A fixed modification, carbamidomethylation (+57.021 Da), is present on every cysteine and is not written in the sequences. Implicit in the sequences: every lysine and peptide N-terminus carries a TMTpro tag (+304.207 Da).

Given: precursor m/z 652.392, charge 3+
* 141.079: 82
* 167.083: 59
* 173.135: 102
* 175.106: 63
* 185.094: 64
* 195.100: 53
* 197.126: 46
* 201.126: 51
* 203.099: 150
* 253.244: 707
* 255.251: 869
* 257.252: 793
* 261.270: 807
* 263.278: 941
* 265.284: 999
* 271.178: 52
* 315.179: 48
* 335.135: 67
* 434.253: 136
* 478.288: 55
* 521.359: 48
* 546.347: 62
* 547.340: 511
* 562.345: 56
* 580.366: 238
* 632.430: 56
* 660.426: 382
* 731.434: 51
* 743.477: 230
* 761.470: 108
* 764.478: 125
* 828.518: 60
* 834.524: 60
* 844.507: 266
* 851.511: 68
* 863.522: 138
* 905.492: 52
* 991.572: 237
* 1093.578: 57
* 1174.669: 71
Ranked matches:
  ELITTELSLAEK 99%
Formula: C75[13C]14H153N15[15N]4O28 | Calculated monoisotopic mass: 1954.1484 Da | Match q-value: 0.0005 | Protein: Protein S100 (LOC118237690, A0A9J7F791) | Protein positions: 54-65 | Taxon: Cricetulus griseus | Neutral mass: 1954.154 Da | Order taken from the database: T5-E6, L9-A10, E11-K12
Assigned peaks: {"b1": 434.253, "b2": 547.340, "y2-18": 562.345, "y2": 580.366, "a3": 632.430, "b3": 660.426, "b4-18": 743.477, "b4": 761.470, "y4": 764.478, "b5-18": 844.507, "y5": 851.511, "b6": 991.572}

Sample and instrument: Organism(s): Cricetulus griseus. Experimental condition: run type: fraction series; strain: CHO-K1 GS; material: cells; extract: tryptic peptides, high pH reversed-phase fraction; fraction: fraction 2. The digestion used trypsin. Instrument = timsTOF Pro.